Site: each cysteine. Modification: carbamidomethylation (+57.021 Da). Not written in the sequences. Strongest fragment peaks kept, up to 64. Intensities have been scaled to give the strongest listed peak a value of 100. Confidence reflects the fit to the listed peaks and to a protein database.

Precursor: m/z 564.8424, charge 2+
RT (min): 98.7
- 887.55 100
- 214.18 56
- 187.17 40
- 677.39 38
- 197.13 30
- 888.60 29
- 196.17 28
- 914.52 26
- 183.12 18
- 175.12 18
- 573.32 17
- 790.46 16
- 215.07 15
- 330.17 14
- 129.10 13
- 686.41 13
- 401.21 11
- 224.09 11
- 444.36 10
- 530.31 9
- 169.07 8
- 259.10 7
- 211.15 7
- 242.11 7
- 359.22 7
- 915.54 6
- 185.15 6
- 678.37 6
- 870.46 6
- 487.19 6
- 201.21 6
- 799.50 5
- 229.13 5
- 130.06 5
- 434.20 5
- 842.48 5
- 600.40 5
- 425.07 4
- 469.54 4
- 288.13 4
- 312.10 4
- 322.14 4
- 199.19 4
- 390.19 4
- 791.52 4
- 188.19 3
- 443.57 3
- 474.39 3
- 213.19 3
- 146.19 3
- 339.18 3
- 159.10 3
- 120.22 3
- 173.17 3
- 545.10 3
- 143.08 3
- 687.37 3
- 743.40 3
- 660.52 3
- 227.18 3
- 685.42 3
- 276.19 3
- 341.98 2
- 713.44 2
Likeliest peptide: QIPLFELIR
Probability: 0.99
Not ruled out: n/a
Mods: none
Formula: C54H89N13O13
Explained intensity: 50%
Species: Mycolicibacterium smegmatis
Annotation: 175.12 y1, 214.18 a2, 224.09 b2-H2O, 242.11 b2, 288.13 y2, 322.14 b3-NH3, 330.17 y5-H2O++, 339.18 b3, 401.21 y3, 434.20 b4-H2O, 444.36 y7++, 530.31 y4, 677.39 y5, 678.37 y5 13C, 790.46 y6, 791.52 y6 13C, 870.46 y7-NH3, 887.55 y7, 888.60 y7 13C

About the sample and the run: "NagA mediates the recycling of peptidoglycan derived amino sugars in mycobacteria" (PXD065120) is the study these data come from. The sample was taken from Mycolicibacterium smegmatis. Experimental condition: material: whole cells; medium: Middlebrook 7H9; time: mid-exponential phase (OD600 0.8); genotype: nagA deletion mutant. Digestion protease: trypsin. Mass spectrometer used: Orbitrap Fusion. MS2 resolution: low (0.5 m/z tolerance).